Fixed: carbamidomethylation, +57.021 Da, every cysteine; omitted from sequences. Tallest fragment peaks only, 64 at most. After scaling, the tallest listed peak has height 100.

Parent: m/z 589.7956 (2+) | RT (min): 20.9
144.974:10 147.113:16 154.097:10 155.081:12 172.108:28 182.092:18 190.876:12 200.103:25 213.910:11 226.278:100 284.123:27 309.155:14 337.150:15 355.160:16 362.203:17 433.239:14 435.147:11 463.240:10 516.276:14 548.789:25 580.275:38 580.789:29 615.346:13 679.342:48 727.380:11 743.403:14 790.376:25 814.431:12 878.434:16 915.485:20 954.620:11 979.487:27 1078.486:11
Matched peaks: 679.34 y6, 580.28 y5, 580.79 parent-H2O++, 172.11 a2, 284.12 b3-NH3, 979.49 y9, 790.38 y7-NH3, 200.10 b2, 915.49 y9-CH4SO, 182.09 b2-H2O, 362.20 y3, 355.16 b4-NH3, 878.43 y8, 147.11 y1, 743.40 y7-CH4SO, 433.24 y4, 516.28 y5-CH4SO, 615.35 y6-CH4SO
Top candidate: QATAQVM(ox)ASQK
Certainty: 0.99
Mods: oxidation on M7
Theoretical neutral mass: 1177.5761 Da
Intensity explained: 60%
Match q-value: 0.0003
Source protein: Uncharacterized protein (CHLRE_11g468050v5, A0A2K3D836)
Measured neutral mass: 1177.577 Da

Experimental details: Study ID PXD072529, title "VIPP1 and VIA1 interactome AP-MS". The study covers Synechocystis sp. PCC 6803 and Chlamydomonas reinhardtii. The proteins underwent trypsin digestion. Spectra were acquired by HCD fragmentation.